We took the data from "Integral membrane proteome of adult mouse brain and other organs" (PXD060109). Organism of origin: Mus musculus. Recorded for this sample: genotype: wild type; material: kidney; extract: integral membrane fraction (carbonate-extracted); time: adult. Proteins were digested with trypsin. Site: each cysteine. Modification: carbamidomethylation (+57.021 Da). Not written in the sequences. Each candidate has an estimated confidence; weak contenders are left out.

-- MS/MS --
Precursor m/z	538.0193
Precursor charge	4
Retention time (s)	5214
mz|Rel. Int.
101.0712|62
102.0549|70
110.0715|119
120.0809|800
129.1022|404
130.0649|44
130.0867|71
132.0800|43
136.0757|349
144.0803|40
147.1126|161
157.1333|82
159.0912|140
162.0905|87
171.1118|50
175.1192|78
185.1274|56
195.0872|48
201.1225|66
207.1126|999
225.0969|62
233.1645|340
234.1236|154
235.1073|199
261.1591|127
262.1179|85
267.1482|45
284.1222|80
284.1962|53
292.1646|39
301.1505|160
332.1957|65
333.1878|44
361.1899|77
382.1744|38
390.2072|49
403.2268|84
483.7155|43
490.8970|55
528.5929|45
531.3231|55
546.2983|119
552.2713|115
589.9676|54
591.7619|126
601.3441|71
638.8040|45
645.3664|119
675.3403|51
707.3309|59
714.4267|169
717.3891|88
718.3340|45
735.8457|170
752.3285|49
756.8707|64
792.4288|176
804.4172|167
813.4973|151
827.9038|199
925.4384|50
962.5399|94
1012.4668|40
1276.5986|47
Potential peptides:
1. SFFIALGHDEEVSGEKGAQK, probability 99%
Mods: none | Elemental formula: C95H145N25O32 | Calculated monoisotopic mass: 2148.0487 Da | Matched intensity: 61% | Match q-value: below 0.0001 | Protein match: N-fatty-acyl-amino acid synthase/hydrolase PM20D1 (Pm20d1, Q8C165) | Residues: 182-201 | Species: Mus musculus
Ions assigned: 207.1126 [a2] | 120.0809 [F immonium] | 129.1022 [y1-H2O] | 233.1645 [int FI-CO] | 235.1073 [b2] | 827.9038 [y16++] | 735.8457 [y14++] | 804.4172 [y8] | 147.1126 [y1] | 261.1591 [int FI] | 110.0715 [H immonium] | 552.2713 [y16+++] | 717.3891 [y7] | 403.2268 [y4] | 157.1333 [int IA-CO] | 130.0867 [y1-NH3] | 102.0549 [E immonium] | 332.1957 [int FIA] | 101.0712 [Q immonium] | 707.3309 [y13++] | 185.1274 [int IA] | 490.8970 [y14+++] | 531.3231 [y5] | 589.9676 [y17+++] | 171.1118 [int LG] | 195.0872 [int GH] | 1276.5986 [y12] | 638.8040 [y12++] | 528.5929 [y15+++] | 382.1744 [b3]